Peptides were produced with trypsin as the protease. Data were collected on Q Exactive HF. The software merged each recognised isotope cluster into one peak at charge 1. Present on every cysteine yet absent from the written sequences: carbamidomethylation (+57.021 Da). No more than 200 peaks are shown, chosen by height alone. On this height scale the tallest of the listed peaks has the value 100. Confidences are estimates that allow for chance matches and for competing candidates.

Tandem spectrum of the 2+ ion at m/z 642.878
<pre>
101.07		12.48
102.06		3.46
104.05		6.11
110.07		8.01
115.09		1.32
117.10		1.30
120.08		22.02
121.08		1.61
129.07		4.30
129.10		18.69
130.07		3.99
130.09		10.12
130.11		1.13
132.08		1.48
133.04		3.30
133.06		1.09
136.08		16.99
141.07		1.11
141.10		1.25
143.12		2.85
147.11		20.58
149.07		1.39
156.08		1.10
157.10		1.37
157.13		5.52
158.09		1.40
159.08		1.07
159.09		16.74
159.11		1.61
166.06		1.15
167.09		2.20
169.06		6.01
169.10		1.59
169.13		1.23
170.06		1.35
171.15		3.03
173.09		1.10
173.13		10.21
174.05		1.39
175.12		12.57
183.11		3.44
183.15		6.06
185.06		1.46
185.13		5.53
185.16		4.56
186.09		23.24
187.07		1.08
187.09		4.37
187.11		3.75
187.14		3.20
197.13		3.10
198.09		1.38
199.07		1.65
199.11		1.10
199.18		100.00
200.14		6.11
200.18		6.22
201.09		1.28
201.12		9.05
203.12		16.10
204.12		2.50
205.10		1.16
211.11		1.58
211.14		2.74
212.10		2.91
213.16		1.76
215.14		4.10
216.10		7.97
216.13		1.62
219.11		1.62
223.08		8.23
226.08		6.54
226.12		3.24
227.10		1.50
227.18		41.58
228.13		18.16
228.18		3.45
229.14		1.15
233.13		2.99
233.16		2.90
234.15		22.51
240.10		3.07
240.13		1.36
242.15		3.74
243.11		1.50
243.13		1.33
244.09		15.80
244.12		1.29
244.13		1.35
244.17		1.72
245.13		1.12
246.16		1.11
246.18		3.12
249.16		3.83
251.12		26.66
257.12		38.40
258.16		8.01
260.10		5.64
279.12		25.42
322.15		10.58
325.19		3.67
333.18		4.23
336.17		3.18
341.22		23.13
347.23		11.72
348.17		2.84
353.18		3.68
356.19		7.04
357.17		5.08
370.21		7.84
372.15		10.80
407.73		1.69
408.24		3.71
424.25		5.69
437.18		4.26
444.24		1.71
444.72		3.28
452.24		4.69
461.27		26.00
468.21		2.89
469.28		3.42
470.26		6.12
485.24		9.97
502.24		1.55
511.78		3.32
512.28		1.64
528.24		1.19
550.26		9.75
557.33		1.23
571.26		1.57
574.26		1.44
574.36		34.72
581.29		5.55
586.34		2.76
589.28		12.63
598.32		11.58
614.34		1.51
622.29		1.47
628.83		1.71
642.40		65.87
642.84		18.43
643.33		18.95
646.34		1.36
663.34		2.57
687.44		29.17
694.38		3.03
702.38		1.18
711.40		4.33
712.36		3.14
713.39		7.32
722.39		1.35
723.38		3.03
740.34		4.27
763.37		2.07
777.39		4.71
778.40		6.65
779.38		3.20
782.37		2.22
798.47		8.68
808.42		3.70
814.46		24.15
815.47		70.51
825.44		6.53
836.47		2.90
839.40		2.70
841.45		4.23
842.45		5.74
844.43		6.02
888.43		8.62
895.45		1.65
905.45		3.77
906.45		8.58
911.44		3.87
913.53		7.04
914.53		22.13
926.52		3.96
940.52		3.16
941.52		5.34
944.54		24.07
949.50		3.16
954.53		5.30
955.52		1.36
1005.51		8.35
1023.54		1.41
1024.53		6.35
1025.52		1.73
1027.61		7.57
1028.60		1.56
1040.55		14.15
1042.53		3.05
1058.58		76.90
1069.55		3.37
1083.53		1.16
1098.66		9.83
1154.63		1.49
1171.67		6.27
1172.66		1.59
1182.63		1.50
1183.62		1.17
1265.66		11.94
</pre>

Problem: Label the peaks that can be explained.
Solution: [(199.18, "a2"), (1058.58, "y9"), (227.18, "b2"), (574.36, "y5"), (687.44, "y6"), (461.27, "y4"), (944.54, "y8"), (341.22, "b3"), (234.15, "y2"), (147.11, "y1"), (129.10, "y1-H2O"), (101.07, "imm Q"), (347.23, "y3"), (598.32, "b5"), (372.15, "internal NEQ"), (130.09, "y1-NH3"), (485.24, "internal LNEQ"), (798.47, "y7-NH3"), (1171.67, "y10"), (200.18, "a2+i"), (470.26, "b4"), (581.29, "b5-NH3"), (357.17, "internal LNE"), (102.06, "imm E"), (228.18, "b2+i"), (469.28, "internal QILN"), (694.38, "b6-NH3"), (586.34, "y10(2+)"), (444.24, "y4-NH3"), (216.13, "y2-H2O"), (1154.63, "y10-NH3"), (557.33, "y5-NH3"), (130.11, "y1-H2O+i")]

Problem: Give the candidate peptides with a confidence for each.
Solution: {"LLNEQILNLSK": "secure, 99%"}

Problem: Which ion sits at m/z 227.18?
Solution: m/z 227.18 is b2: the first 2 residues (LL), charge 1+.